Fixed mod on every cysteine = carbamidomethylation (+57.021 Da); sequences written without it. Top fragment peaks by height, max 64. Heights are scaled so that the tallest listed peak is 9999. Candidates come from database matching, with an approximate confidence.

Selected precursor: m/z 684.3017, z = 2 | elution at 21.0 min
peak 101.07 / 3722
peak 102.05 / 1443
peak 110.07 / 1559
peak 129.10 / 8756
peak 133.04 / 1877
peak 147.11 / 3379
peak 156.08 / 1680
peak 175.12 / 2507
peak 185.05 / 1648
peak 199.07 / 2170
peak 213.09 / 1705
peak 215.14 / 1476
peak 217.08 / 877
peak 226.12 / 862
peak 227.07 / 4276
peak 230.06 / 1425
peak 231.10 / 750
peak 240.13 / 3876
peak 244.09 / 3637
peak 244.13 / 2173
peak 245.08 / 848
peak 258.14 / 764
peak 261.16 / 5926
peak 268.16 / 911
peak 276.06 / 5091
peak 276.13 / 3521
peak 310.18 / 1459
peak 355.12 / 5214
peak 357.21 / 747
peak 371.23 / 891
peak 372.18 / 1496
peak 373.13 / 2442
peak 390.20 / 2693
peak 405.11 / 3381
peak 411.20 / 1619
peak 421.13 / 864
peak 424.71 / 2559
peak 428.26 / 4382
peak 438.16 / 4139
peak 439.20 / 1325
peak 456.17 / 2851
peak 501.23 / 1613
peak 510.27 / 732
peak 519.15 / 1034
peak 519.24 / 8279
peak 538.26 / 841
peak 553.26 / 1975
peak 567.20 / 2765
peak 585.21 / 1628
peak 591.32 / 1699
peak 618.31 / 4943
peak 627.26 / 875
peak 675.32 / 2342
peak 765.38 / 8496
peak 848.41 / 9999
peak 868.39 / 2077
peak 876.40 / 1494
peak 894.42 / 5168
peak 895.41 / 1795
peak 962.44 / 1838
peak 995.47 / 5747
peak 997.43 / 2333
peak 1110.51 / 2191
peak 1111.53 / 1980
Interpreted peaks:
immonium Q	101.07
a1	102.05
y1-H2O	129.10
y1	147.11
internal TE-H2O	213.09
a2	217.08
b2-H2O	227.07
internal TE	231.10
internal DQ	244.09
y2-NH3	244.13
b2	245.08
y2	261.16
b3-H2O	355.12
y3-H2O	372.18
b3	373.13
y3	390.20
y7-NH3(2+)	439.20
b4-H2O	456.17
y4-H2O	501.23
y4	519.24
y9-H2O(2+)	553.26
b5-H2O	585.21
y5	618.31
y6	765.38
y7-H2O	876.40
y7	894.42
y8	995.47
Candidate sequences:
* EDQTEFVEENK | firm
Formula: C57H86N14O25; Calculated mass: 1366.5889 Da; Mass error: -0.0 ppm; Bonds covered: 9 of 10; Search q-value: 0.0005; Protein: Heat shock protein 83 (PSYICH_LOCUS6108, A0A9P0GD21); Position in protein: 185-195; Organism: Psylliodes chrysocephalus

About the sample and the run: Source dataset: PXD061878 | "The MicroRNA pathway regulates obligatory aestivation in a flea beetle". The sample under study is from Psylliodes chrysocephalus. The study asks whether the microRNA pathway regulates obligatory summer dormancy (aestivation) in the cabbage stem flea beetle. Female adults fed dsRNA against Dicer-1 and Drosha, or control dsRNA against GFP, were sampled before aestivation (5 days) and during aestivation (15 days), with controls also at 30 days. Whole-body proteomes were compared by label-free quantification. Sample details: material: whole body, adult females (pool of 4). The peptides come from proteins digested with trypsin. MS/MS on Q Exactive, fragmentation by HCD.